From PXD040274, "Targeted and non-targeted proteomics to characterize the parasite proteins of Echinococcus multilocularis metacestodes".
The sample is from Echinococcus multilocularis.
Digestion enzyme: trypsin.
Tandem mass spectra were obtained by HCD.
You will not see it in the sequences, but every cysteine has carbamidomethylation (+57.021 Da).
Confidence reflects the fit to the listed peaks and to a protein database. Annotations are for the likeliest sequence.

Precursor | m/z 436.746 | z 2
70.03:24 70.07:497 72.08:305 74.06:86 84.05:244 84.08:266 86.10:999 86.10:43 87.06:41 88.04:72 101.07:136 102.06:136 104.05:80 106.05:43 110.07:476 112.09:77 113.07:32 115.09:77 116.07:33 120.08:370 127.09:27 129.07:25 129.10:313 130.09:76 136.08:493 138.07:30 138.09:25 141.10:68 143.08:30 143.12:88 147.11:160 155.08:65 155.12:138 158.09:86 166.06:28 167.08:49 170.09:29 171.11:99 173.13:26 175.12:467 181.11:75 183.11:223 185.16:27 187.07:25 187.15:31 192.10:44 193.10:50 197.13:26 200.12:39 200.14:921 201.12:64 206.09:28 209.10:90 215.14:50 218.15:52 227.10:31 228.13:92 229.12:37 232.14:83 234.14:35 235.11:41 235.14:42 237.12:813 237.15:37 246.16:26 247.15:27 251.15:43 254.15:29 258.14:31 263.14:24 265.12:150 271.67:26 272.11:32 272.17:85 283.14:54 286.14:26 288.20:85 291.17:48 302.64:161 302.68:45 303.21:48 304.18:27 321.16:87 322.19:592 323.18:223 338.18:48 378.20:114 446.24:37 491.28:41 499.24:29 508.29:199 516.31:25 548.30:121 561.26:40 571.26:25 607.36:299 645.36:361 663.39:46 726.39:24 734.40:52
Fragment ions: 147.11 [y1], 234.14 [y2], 291.17 [y3], 378.20 [y4], 491.28 [y5], 548.30 [y6], 645.36 [y7], 323.18 [y7^2], 228.13 [b2], 129.10 [y1-H2O], 130.09 [y1-NH3], 87.06 [a1], 200.14 [a2], 258.14 [GLS internal], 70.07 [Imm-P], 84.08 [Imm-K-NH3], 86.10 [Imm-L/I]
What it could be:
1. NLPGLSGSK (0.99)
Modified residues: none
Matched intensity: 34%
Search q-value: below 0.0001
Taxon: Echinococcus multilocularis
Precursor neutral mass: 871.477 Da